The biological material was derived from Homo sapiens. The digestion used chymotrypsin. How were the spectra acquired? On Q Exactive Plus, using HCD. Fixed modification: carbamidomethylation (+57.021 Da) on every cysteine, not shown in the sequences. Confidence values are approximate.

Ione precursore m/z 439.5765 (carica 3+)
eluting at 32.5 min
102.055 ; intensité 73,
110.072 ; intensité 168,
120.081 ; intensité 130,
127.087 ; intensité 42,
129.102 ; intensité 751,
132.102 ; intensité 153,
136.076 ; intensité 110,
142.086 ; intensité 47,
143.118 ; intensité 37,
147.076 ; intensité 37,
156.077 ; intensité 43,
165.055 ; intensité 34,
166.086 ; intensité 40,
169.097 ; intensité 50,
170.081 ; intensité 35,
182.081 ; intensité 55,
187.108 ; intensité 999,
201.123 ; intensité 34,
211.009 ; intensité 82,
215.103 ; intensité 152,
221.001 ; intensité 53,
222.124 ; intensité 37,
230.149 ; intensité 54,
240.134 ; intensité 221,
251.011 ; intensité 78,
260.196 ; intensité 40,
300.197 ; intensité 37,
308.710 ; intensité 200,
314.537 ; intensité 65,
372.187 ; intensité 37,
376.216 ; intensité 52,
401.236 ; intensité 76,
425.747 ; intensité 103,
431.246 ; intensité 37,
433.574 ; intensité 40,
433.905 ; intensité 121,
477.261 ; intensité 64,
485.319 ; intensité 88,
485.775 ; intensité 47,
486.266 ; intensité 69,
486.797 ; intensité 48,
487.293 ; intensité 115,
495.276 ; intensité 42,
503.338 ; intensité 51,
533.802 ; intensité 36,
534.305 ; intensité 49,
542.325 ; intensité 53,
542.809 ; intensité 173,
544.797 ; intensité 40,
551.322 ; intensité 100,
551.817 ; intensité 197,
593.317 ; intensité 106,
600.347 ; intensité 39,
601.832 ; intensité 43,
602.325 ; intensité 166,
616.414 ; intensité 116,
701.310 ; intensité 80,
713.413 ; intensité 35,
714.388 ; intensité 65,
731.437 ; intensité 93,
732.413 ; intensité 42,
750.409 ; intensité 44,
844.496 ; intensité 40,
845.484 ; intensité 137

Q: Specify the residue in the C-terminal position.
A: L/I, that is, leucine or isoleucine.

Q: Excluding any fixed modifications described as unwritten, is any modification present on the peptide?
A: Yes, the peptide carries deamidation on N6.

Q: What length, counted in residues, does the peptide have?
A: Number of residues: 11.

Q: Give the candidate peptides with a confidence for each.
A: DVEKNN[+0.9840]SRIKL 95%

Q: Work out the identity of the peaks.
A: 102.055 Imm-E | 132.102 y1 | 187.108 a2 | 215.103 b2 | 260.196 y2 | 300.197 y5-17^2 | 308.710 y5^2 | 372.187 internal EKN | 401.236 y10^3 | 433.574 precursor-18^3 | 433.905 precursor-17^3 | 485.319 internal SRIK | 487.293 y8^2 | 542.809 y9-18^2 | 551.817 y9^2 | 593.317 b10^2 | 616.414 y5 | 701.310 b6 | 731.437 y6 | 845.484 y7